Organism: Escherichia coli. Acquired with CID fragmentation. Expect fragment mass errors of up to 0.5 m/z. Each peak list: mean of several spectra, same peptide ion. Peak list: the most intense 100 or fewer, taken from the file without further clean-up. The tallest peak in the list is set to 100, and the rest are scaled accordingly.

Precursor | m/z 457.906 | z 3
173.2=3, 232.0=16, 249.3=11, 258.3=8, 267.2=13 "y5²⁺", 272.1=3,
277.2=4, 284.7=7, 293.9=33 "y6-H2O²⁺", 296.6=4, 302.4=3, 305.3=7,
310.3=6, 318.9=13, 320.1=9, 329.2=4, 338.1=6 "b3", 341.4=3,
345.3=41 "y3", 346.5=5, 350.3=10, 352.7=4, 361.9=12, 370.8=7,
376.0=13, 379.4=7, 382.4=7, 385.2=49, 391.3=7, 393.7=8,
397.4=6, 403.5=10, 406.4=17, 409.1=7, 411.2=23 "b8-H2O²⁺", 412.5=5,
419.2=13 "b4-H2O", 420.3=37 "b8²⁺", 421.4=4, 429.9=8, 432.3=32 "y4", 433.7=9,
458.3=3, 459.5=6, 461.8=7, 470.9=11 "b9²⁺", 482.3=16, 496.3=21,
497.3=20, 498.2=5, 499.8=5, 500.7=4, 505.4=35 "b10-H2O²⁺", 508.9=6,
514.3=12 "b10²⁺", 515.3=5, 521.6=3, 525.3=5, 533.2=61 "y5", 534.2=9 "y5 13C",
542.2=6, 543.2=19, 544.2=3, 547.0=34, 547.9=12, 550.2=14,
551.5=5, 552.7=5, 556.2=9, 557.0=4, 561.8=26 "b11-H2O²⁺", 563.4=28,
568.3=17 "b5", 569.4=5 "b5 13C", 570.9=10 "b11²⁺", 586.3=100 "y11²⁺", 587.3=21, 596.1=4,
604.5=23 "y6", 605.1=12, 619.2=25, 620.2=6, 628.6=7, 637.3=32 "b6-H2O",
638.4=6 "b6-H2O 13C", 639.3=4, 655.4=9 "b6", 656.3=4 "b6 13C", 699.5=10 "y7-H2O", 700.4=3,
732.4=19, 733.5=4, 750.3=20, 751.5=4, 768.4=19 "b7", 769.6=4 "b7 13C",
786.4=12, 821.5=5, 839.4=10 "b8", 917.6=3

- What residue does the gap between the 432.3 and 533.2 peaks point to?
  That is a gap of 100.9, so it matches threonine (T) (residue mass 101.0).

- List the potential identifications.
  {"EAHVMSLATSIGR": "99%"}

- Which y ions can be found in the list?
  y3, y4, y5, y6 and y11.

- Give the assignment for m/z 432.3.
  The peak at m/z 432.3 belongs to y4, i.e. the last 4 residues (SIGR), charge 1+.

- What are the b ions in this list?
  b3, b5, b6, b7, b8, b9, b10 and b11.

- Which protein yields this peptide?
  Glutamate synthase [NADPH] large chain (gltB, P09831), residues 523 to 535.